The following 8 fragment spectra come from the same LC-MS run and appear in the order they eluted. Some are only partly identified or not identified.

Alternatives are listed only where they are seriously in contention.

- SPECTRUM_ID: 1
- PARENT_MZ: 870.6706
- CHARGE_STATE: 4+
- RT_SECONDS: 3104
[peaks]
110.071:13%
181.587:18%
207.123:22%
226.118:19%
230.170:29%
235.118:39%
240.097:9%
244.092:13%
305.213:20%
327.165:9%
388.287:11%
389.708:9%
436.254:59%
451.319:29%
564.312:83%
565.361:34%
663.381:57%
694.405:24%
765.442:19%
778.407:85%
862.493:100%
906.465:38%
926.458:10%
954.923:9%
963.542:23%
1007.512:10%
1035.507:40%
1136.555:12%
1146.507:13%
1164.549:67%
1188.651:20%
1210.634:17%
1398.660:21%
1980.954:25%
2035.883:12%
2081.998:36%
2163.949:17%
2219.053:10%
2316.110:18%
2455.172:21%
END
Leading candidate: (tmtpro)-MQVDQEEPHTEEQQQQPQTPAENK(tmtpro) + a sodium ion in place of a proton (+21.982 Da) (site open), probability 90%
Explained peaks:
862.493 y5
778.407 b4
564.312 b2
1164.549 b7
436.254 b1
663.381 b3
1035.507 b6
235.118 int(PH)
906.465 b5
2081.998 y15
565.361 y2
451.319 y1
1980.954 y14
694.405 y3
963.542 y6
207.123 int(PH-28)
1398.660 b9
305.213 intact tag
1188.651 y8
226.118 int(QP)
765.442 y4
2316.110 y17
2163.949 b15
110.071 imm(H)
1146.507 b16^2+
244.092 int(DQ)
2035.883 b14
1136.555 a7
2219.053 y16
926.458 y13^2+
1007.512 a6
327.165 int(PQT)

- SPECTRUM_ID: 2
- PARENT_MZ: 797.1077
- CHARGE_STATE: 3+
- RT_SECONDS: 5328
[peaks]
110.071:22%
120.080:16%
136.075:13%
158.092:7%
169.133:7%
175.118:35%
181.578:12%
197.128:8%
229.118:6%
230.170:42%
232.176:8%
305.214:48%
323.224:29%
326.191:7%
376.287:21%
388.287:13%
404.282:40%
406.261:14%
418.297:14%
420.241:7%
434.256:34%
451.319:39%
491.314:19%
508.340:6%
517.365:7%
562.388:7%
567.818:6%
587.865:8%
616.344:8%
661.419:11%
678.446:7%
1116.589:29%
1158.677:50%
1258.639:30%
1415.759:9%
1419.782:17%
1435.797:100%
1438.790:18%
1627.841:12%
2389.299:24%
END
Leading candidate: (tmtpro)-VSVATPDVSLEASEGAVK(tmtpro) with a sodium ion in place of a proton (+21.982 Da); the site is not settled, probability 40%
Explained peaks:
305.214 intact tag
404.282 b1
451.319 y1
1116.589 y8
2389.299 parent
376.287 a1
491.314 b2
1627.841 y13
661.419 b4
1415.759 y11
562.388 a3
678.446 y4

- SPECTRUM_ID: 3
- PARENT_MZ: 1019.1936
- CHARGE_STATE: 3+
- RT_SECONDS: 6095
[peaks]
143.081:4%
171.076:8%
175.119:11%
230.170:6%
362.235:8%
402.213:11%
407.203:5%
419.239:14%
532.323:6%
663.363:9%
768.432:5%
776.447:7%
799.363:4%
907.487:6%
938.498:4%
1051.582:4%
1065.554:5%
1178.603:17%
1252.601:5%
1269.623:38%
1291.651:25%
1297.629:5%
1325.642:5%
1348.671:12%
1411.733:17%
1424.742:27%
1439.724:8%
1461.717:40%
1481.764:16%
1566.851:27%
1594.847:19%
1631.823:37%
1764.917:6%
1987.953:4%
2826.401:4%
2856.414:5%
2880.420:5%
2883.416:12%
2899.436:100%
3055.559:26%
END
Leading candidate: (tmtpro)-GPP(ox)GRP(ox)GLP(ox)GADGLP(ox)GP(ox)P(ox)GTMLMLPFR, probability 70%
Explained peaks:
1461.717 y13
1631.823 y15
1424.742 b12
1566.851 a14
3055.559 parent
1291.651 y11
1594.847 b14
1178.603 y10
1481.764 b13
419.239 y3
1348.671 y12
175.119 y1
402.213 y3-17
663.363 y5
362.235 b1
171.076 int(P(ox)G)
776.447 y6
532.323 y4
1764.917 b16
907.487 y7
1065.554 y9
768.432 b5-17
1051.582 b8-17
1987.953 y19
143.081 int(P(ox)G-28)
938.498 b7-17

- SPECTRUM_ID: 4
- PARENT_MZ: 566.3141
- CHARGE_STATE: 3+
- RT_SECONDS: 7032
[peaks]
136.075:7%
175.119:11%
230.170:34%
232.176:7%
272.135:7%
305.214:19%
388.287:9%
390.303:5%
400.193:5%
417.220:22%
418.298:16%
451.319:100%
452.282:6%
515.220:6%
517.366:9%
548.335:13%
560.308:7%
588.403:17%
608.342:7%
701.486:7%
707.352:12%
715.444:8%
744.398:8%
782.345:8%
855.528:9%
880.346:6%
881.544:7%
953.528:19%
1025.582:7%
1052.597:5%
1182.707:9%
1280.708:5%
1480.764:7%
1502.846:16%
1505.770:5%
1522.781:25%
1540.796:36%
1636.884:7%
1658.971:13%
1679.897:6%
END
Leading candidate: (tmtpro)-LVAIVDVIDQNR, carrying a calcium ion in place of two protons (+37.947 Da) at an undetermined site, probability 90%
Explained peaks:
417.220 y3
953.528 b6
305.214 intact tag
588.403 b3
418.298 b1
175.119 y1
517.366 b2
744.398 y6
701.486 b4
560.308 parent-18^3+
272.135 y2-17
515.220 y4-17
880.346 y7-17
1505.770 b11-17
1052.597 b7
400.193 y3-17
390.303 a1
1280.708 b9

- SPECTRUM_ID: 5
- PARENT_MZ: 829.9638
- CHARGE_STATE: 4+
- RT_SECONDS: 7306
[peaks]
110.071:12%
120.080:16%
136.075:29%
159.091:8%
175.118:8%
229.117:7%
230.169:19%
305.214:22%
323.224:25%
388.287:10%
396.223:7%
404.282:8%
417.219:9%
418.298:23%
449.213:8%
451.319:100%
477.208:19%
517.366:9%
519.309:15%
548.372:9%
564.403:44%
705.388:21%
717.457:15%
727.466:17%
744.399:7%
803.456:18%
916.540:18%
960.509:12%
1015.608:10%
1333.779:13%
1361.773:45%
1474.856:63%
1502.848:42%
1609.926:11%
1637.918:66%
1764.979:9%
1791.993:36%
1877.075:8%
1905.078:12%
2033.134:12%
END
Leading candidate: (tmtpro)-Q(-nh3)VEHPLLSGLLYPGLQALDEEYLK(tmtpro), probability 30%
Explained peaks:
451.319 y1
1637.918 b12
1474.856 b11
1361.773 b10
564.403 y2
1791.993 b14
136.075 imm(Y)
305.214 intact tag
727.466 y3
1333.779 a10
1905.078 b15
110.071 imm(H)
2033.134 b16
1609.926 a12
1877.075 a15
229.117 int(VE)
396.223 int(PGLQ)

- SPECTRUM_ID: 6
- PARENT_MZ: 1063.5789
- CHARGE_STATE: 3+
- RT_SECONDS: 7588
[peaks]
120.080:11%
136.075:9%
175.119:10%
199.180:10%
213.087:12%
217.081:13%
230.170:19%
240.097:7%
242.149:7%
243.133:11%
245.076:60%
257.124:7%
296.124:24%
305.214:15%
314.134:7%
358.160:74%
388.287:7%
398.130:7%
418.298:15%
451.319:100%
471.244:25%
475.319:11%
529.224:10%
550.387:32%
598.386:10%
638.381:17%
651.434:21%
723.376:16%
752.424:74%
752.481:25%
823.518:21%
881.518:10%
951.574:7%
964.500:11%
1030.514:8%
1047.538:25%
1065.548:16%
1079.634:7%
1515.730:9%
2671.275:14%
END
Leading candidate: DELILEGNDIELVSNSAALIQQATTVK(tmtpro), probability 90%
Elemental formula: C132[13C]7H235N33[15N]2O49 | Order not fixed by the main ion series: D1-E2, L5-I20
Explained peaks:
451.319 y1
358.160 b3
245.076 b2
550.387 y2
752.481 y4
471.244 b4
651.434 y3
823.518 y5
305.214 intact tag
217.081 a2
243.133 int(EL)
1079.634 y7
951.574 y6
242.149 int(IQ)
257.124 int(QQ)

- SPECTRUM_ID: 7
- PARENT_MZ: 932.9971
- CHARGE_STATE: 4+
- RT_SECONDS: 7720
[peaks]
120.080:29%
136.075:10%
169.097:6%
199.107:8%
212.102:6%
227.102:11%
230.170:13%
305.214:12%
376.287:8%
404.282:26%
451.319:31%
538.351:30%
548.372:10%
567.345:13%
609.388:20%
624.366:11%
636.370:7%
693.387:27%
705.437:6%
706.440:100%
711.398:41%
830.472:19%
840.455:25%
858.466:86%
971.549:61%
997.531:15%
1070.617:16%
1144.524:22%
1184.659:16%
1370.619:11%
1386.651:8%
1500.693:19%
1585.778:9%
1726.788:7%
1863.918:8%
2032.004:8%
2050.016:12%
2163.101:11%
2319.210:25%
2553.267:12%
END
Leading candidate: none found

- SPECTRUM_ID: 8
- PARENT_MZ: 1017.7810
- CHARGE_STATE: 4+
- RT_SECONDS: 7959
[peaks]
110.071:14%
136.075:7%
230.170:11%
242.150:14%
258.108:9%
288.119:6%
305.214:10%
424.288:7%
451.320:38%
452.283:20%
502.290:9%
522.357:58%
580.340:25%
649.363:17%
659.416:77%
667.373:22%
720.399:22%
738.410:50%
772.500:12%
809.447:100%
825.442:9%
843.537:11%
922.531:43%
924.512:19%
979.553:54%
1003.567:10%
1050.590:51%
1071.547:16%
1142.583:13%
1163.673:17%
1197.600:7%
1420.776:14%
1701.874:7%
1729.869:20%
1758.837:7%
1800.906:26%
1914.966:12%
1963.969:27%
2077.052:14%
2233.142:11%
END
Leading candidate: (tmtpro)-FQSAAIGALQEASEAYLVGLFEDTNLC(cam)AIHAK(tmtpro) with a sodium ion in place of a proton (+21.982 Da); the site is not settled, probability 90%
Explained peaks:
809.447 b5
659.416 y3
522.357 y2
979.553 b7
1050.590 b8
738.410 b4
922.531 b6
451.320 y1
1963.969 b16
1800.906 b15
580.340 b2
720.399 b4-18
667.373 b3
452.283 b1
1729.869 b14
649.363 b3-18
1163.673 b9
242.150 int(LQ)
1420.776 b11
110.071 imm(H)
2077.052 b17
772.500 y4
2233.142 b19
843.537 y5
1003.567 y6
305.214 intact tag
258.108 int(QE)
502.290 y6^2+
136.075 imm(Y)
424.288 a1
1701.874 a14
288.119 int(EAS)

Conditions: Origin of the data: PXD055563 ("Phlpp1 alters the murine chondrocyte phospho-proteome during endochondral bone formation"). Organism: Mus musculus. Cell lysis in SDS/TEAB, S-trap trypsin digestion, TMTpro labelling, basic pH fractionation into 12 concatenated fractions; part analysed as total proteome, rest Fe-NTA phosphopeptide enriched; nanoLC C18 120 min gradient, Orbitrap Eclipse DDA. Sample conditions: material: chondrocytes; extract: total protein (unenriched); fraction: 12. The sample was digested using trypsin.